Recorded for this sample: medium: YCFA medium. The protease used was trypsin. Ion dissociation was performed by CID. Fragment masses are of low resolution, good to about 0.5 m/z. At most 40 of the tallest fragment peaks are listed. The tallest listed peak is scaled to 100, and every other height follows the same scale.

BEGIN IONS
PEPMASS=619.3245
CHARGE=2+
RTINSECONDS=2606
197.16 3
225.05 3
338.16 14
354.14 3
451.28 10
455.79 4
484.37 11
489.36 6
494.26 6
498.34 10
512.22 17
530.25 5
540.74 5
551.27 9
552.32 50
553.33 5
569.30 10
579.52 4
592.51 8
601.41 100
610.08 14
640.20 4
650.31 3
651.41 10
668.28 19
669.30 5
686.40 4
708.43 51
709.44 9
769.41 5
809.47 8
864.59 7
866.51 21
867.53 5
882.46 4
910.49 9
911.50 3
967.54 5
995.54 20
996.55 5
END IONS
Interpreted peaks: 338.16 (y_2+), 451.28 (y_3+), 552.32 (y_4+), 651.41 (y_5+), 708.43 (y_6+), 809.47 (y_7+), 866.51 (y_8+), 995.54 (y_9+), 498.34 (y_9++), 530.25 (b_5+), 686.40 (b_7+), 489.36 (y_9-H2O++), 225.05 (b_2-H2O+), 354.14 (b_3-H2O+), 512.22 (b_5-H2O+), 569.30 (b_6-H2O+), 668.28 (b_7-H2O+), 769.41 (b_8-H2O+), 882.46 (b_9-H2O+), 553.33 (y_4+ M+1), 669.30 (b_7-H2O+ M+1), 709.44 (y_6+ M+1), 867.53 (y_8+ M+1), 996.55 (y_9+ M+1)
Call: EIEGTGVTLYR
Certainty: very strong, 99%
PTMs: none
Molecular formula: C54H88N14O19
Matched intensity: 61%
Bond coverage: 8 of 10
Protein: Xaa-Pro aminopeptidase (SAMN02745229_03737, A0A1M6EIM7)
Location: 93-103
Order taken from the database: E1-I2, Y10-R11